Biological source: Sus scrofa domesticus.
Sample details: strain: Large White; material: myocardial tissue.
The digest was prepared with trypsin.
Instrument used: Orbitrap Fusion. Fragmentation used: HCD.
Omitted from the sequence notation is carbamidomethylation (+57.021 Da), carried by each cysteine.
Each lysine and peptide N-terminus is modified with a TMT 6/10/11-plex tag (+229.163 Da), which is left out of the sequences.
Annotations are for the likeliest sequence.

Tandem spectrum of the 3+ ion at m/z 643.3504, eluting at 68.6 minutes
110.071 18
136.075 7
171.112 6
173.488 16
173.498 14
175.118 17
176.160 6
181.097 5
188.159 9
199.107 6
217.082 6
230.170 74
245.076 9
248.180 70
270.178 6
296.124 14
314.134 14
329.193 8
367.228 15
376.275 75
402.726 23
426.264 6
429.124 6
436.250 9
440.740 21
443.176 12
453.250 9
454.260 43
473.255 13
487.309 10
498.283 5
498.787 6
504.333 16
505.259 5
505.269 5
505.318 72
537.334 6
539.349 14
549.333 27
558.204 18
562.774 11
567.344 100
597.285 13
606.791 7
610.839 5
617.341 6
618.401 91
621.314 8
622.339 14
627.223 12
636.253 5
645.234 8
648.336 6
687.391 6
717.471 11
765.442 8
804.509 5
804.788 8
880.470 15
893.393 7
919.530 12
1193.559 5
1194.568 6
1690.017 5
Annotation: 376.275 (y1 +K), 505.318 (y2 +E), 618.401 (y3 +L), 717.471 (y4 +V), 804.509 (y5 +S), 919.530 (y6 +D), 367.228 (b1 +H), 454.260 (b2 +S), 567.344 (b3 +L), 765.442 (b5 +PT), 880.470 (b6 +D), 440.740 (b6 2+), 505.259 (b7 2+ +E), 562.774 (b8 2+ +D), 487.309 (y2-H2O), 436.250 (b2-H2O), 549.333 (b3-H2O), 1193.559 (b9-H2O), 597.285 (b9-H2O 2+), 426.264 (a2), 539.349 (a3), 171.112 (int. PT-CO), 181.097 (int. PT-H2O), 199.107 (int. PT), 217.082 (int. TD), 245.076 (int. DE), 296.124 (int. PTD-H2O), 314.134 (int. PTD), 443.176 (int. PTDE), 558.204 (int. PTDED), 645.234 (int. PTDEDS), 110.071 (imm(H)), 230.170 (intact tag), 1194.568 (b9-H2O isotope)
Peptide call: HSLPTDEDSVLEK
Assignment confidence: very high, 99%
PTMs: only the fixed ones | Elemental formula: C78[13C]8H140N18[15N]2O29 | Theoretical neutral mass: 1927.0304 Da | Error: -0.5 ppm | Cleavages seen: 11 of 12 | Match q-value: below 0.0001 | Measured neutral mass: 1927.029 Da